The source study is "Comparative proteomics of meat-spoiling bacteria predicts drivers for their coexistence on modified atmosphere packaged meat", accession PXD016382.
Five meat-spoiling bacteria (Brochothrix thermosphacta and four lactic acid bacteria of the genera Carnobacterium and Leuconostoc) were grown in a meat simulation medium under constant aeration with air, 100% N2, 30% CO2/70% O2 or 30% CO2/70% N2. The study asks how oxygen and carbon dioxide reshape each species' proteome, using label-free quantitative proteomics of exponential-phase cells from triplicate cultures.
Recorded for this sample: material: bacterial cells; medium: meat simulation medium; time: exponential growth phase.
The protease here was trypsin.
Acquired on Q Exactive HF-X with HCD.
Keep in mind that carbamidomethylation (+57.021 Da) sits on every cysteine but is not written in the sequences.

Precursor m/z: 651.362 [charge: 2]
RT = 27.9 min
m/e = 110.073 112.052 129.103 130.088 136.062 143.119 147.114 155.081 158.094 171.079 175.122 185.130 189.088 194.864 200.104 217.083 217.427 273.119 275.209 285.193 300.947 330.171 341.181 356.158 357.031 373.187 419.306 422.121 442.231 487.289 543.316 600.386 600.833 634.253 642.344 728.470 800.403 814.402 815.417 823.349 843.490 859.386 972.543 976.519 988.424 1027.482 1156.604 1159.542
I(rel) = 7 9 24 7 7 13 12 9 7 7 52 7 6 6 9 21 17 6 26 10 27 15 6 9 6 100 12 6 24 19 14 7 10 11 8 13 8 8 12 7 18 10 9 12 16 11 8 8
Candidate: TDLEN(deam)KLPDKK 99%
Modifications: deamidation on N5
Elemental formula: C56H96N14O21
Theoretical neutral mass: 1300.6874 Da
Bond coverage: 8 of 10
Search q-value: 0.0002
Measured neutral mass: 1300.709 Da
Peak annotations: 147.114 is y(1) +K, 275.209 is y(2) +K, 487.289 is y(4) +PD, 728.470 is y(6) +KL, 843.490 is y(7) +N(deam), 972.543 is y(8) +E, 543.316 is y(9)^2 +L, 600.833 is y(10)^2 +D, 217.083 is b(2) +TD, 330.171 is b(3) +L, 815.417 is b(7), 129.103 is y(1)-H2O, 130.088 is y(1)-NH3, 189.088 is a(2), 642.344 is parent-H2O^2, 341.181 is int PDK